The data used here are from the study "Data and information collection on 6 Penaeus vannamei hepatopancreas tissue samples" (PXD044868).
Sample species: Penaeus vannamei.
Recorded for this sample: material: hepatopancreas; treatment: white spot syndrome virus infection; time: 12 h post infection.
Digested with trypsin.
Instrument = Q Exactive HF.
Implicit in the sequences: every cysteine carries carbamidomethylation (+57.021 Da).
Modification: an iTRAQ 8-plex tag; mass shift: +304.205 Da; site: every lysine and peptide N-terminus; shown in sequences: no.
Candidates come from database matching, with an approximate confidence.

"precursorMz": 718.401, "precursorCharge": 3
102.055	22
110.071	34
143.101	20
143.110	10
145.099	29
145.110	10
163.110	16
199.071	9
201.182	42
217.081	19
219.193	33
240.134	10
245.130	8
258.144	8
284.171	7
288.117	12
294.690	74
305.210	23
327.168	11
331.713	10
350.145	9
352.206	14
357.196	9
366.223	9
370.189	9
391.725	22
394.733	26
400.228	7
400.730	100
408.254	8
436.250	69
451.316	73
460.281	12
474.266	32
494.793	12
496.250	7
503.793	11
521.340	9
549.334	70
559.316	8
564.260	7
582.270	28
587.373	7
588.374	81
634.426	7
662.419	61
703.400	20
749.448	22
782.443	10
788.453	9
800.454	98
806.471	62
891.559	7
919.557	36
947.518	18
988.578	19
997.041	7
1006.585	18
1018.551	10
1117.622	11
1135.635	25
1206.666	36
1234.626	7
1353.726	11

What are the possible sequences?
- MLISGLSEAFPDHK | 99%

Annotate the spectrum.
* 451.32 = y1
* 588.37 = y2
* 294.69 = y2^2+
* 703.40 = y3
* 352.21 = y3^2+
* 800.45 = y4
* 400.73 = y4^2+
* 947.52 = y5
* 474.27 = y5^2+
* 1018.55 = y6
* 1234.63 = y8
* 436.25 = b1
* 549.33 = b2
* 662.42 = b3
* 749.45 = b4
* 806.47 = b5
* 919.56 = b6
* 1006.59 = b7
* 1135.64 = b8
* 1206.67 = b9
* 1353.73 = b10
* 782.44 = y4-H2O
* 391.73 = y4-H2O^2+
* 788.45 = b5-H2O
* 988.58 = b7-H2O
* 1117.62 = b8-H2O
* 408.25 = a1
* 521.34 = a2
* 634.43 = a3
* 891.56 = a6
* 199.07 = int. SE-H2O
* 217.08 = int. SE
* 240.13 = int. ISG-H2O
* 258.14 = int. ISG
* 288.12 = int. SEA
* 350.15 = int. PDH
* 102.06 = E immonium
* 110.07 = H immonium
* 305.21 = whole tag

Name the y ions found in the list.
y1, y2, y3, y4, y5, y6 and y8.

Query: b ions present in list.
b1, b2, b3, b4, b5, b6, b7, b8, b9 and b10.

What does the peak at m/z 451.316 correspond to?
The ion y1 accounts for m/z 451.316: the last residue (K), charge 1+.

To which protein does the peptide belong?
Inositol-1-monophosphatase (C7M84_008321, A0A3R7M590), residues 54 to 67.